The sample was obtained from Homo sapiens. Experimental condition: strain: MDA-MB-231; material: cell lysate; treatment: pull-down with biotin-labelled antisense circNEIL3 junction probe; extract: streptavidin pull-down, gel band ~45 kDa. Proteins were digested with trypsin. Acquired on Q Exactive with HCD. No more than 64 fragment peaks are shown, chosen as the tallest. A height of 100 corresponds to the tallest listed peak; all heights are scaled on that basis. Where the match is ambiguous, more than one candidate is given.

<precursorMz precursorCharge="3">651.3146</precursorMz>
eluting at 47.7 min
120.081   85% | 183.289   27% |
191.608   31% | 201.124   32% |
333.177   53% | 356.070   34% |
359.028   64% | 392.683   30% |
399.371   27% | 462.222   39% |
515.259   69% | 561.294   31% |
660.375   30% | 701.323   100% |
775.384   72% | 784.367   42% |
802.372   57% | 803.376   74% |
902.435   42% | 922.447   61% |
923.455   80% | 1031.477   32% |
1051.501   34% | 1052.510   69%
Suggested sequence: RSVGDGETVEFDVVEGEK
Confidence: 99%
Elemental formula: C82H130N22O33
Theoretical neutral mass: 1950.9171 Da
Bonds covered: 9 of 17
Observed mass: 1950.922 Da
Order taken from the database: R1-D5, G6-E7, D12-V13, G16-K18
What each peak is:
| m/z | ion |
|---|---|
| 120.081 | imm F |
| 201.124 | int(TV) |
| 333.177 | y3 |
| 392.683 | b8-18^2+ |
| 462.222 | y4 |
| 515.259 | b5 |
| 561.294 | y5 |
| 701.323 | b7 |
| 775.384 | y7 |
| 784.367 | b8-18 |
| 802.372 | b8 |
| 922.447 | y8 |
| 1051.501 | y9 |